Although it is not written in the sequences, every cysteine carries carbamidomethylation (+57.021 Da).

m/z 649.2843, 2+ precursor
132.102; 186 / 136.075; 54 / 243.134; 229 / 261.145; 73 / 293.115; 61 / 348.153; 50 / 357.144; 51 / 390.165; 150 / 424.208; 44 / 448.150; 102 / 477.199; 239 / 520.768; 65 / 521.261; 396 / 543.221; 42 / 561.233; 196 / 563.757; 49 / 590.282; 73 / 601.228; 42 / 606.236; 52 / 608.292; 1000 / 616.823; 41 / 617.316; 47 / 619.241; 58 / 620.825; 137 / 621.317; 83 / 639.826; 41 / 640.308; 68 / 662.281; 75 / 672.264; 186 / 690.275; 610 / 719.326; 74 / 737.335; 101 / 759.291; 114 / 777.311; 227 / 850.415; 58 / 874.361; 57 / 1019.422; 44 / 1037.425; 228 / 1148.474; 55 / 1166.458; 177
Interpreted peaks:
* 132.102 = y1 +L
* 261.145 = y2 +E
* 424.208 = y3 +Y
* 521.261 = y4 +P
* 608.292 = y5 +S
* 737.335 = y6 +E
* 850.415 = y7 +L
* 448.150 = b4
* 561.233 = b5 +L
* 690.275 = b6 +E
* 777.311 = b7 +S
* 874.361 = b8 +P
* 1037.425 = b9 +Y
* 1166.458 = b10 +E
* 243.134 = y2-H2O
* 590.282 = y5-H2O
* 719.326 = y6-H2O
* 543.221 = b5-H2O
* 672.264 = b6-H2O
* 759.291 = b7-H2O
* 1019.422 = b9-H2O
* 662.281 = a6
* 293.115 = YE internal
* 348.153 = SPY internal
* 390.165 = PYE internal
* 477.199 = ESPY internal
* 136.075 = imm. Y
Likeliest peptide: ASCELESPYEL
Assignment confidence: 99%
PTMs: only the fixed ones
Explained intensity: 86%
Precursor neutral mass: 1296.554 Da
Stretches of unproven order: A1-E4

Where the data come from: Conditions of this sample: run type: standard. The technique used to fragment the peptides was HCD. No biological sample was used; the peptides were synthesised.